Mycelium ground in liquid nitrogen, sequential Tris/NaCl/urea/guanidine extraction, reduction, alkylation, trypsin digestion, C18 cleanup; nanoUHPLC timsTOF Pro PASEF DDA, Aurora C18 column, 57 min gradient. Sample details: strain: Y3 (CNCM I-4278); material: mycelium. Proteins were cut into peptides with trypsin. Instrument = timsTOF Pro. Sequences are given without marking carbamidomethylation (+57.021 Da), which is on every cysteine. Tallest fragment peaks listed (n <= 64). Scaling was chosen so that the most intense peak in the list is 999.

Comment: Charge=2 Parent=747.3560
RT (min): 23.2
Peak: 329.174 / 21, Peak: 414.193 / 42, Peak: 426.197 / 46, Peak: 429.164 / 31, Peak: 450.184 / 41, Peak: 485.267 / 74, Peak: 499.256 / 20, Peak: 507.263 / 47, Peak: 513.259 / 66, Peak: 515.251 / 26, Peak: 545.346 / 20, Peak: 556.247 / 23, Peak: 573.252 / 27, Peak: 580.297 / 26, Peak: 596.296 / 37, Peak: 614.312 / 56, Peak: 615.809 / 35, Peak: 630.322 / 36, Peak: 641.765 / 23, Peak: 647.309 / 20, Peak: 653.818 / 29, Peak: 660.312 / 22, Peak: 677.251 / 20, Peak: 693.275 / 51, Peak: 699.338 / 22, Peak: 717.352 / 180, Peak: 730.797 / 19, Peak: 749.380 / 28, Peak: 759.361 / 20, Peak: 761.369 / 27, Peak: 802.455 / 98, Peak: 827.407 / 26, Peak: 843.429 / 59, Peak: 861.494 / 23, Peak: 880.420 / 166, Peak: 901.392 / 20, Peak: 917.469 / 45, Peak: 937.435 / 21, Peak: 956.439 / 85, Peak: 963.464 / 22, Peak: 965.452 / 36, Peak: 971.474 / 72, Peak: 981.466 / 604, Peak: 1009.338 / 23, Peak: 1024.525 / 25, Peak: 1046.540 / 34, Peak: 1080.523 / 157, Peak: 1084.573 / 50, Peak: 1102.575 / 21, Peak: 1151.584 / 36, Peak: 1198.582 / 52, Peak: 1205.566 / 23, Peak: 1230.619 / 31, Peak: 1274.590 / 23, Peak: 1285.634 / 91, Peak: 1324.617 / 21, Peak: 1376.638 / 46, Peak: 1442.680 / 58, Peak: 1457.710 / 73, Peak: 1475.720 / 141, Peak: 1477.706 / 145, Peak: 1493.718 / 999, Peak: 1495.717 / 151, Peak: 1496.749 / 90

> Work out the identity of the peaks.
414.193 b5
485.267 a6
499.256 y4-NH3
513.259 b6
596.296 b7-H2O
614.312 b7
630.322 y5
699.338 y6-H2O
717.352 y6
759.361 b8-H2O
880.420 y7
963.464 y8-H2O
981.466 y8
1080.523 y9
1151.584 y10
1205.566 b12
1493.718 precursor

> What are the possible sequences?
GLGDAVTYSNNLNR - 0.90

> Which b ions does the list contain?
b5, b6, b7 and b12.

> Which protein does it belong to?
Elongation of fatty acids protein (PDIGIT_LOCUS9396, A0A9W4UHI1), residues 148 to 161.